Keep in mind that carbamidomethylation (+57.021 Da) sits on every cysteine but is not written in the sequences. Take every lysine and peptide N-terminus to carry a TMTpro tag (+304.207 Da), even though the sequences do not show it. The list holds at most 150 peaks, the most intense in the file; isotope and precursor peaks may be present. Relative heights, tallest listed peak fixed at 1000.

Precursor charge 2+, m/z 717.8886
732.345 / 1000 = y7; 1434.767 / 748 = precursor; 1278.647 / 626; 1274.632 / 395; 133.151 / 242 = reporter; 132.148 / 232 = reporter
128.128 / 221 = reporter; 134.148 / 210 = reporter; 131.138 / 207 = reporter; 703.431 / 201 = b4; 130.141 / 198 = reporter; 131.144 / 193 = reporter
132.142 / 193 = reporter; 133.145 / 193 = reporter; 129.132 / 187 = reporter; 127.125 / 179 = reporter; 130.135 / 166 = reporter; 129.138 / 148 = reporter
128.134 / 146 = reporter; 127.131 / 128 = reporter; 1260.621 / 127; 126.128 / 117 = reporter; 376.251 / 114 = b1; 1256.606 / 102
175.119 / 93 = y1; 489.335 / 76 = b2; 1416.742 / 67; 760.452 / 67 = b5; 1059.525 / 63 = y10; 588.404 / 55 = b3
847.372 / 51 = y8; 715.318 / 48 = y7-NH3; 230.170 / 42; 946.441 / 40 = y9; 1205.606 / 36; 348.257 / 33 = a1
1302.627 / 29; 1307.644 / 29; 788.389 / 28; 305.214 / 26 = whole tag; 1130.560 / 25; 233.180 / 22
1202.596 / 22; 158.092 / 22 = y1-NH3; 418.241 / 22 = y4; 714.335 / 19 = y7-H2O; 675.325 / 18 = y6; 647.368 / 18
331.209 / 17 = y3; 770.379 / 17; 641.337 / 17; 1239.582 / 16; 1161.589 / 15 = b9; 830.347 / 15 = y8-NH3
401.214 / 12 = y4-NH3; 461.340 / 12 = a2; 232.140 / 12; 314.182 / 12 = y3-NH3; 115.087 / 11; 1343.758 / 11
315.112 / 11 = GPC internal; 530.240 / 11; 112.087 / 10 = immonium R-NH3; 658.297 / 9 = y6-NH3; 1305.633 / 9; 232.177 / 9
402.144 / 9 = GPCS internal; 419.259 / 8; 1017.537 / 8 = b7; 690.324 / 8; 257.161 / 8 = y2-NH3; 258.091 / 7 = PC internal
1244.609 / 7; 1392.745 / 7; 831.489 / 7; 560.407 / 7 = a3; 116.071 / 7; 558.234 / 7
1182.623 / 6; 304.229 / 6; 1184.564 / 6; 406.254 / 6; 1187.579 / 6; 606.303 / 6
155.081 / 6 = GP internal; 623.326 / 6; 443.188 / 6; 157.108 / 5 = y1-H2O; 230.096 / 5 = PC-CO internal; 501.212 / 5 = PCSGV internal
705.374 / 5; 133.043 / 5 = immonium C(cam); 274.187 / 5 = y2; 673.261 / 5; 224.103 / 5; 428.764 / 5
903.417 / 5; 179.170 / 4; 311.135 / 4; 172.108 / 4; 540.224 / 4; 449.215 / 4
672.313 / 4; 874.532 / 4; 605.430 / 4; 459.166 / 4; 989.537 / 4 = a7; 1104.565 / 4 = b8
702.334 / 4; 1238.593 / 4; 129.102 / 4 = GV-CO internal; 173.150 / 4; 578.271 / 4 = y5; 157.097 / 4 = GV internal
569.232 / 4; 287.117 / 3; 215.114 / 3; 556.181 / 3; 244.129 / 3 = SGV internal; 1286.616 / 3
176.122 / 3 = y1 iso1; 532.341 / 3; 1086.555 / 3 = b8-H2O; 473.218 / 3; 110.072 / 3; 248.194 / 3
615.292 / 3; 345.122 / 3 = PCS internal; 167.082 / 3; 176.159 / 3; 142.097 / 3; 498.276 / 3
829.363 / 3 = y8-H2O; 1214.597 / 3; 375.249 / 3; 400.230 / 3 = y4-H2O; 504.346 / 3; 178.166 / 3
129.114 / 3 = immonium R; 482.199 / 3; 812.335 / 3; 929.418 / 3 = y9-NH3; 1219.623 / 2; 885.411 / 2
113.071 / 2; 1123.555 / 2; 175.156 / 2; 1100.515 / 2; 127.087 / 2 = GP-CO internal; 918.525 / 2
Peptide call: ALVDGPCSGVR (secure)
Formula: C54[13C]7H104N16[15N]2O19S
Precursor error: +0.4 ppm
Precursor neutral mass: 1433.763 Da
Residues the ladder does not order: none

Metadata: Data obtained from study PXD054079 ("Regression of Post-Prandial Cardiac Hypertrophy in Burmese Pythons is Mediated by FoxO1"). Organism(s): Python bivittatus. Sample conditions: material: heart ventricle tissue; mixed: pooled feeding timepoints (TMT multiplex). Protease used: trypsin. Instrument: Q Exactive HF-X. Fragment peaks have been charge-reduced to 1+ wherever their charge could be determined.